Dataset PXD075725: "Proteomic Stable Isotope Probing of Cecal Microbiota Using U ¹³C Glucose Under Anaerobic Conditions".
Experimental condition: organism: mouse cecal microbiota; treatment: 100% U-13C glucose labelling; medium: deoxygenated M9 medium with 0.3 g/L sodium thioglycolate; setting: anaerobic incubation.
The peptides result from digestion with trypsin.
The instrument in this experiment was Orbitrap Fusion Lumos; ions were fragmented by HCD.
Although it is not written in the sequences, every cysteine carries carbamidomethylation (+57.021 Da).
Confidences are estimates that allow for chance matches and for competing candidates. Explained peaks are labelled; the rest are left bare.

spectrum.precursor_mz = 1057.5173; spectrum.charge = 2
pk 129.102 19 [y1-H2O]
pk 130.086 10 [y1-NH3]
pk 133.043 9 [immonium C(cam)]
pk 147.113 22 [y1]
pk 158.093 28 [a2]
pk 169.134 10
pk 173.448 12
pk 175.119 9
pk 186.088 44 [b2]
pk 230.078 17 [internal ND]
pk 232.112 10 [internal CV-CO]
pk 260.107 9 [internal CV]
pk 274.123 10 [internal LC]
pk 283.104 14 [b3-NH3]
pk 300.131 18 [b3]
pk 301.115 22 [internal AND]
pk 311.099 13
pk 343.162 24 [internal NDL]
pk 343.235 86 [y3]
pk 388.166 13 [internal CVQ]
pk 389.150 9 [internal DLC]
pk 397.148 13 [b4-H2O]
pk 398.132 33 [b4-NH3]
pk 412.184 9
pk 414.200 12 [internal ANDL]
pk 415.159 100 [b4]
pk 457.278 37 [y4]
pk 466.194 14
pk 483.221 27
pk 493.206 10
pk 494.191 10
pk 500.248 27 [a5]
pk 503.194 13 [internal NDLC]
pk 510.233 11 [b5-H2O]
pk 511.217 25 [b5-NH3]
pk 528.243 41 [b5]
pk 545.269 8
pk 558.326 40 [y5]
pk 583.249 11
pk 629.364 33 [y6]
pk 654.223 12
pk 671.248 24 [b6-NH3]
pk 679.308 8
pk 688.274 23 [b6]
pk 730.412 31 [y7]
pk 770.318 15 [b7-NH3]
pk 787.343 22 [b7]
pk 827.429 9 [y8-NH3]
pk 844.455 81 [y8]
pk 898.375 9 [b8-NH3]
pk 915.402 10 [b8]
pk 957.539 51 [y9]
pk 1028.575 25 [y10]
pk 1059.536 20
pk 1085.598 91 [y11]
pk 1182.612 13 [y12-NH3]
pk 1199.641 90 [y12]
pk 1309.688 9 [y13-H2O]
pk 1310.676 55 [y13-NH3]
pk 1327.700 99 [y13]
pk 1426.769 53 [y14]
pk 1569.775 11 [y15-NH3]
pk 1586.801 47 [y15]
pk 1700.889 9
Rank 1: NANDLCVQNGAINTATNPVK
P(correct): 99%
Mods: only the fixed ones
Formula: C86H144N28O32S
Calculated mass: 2113.0222 Da
Precursor error: -1.0 ppm
Intensity explained: 89%
Bond coverage: 17 of 19
Order not fixed by the main ion series: N1-A2, P18-V19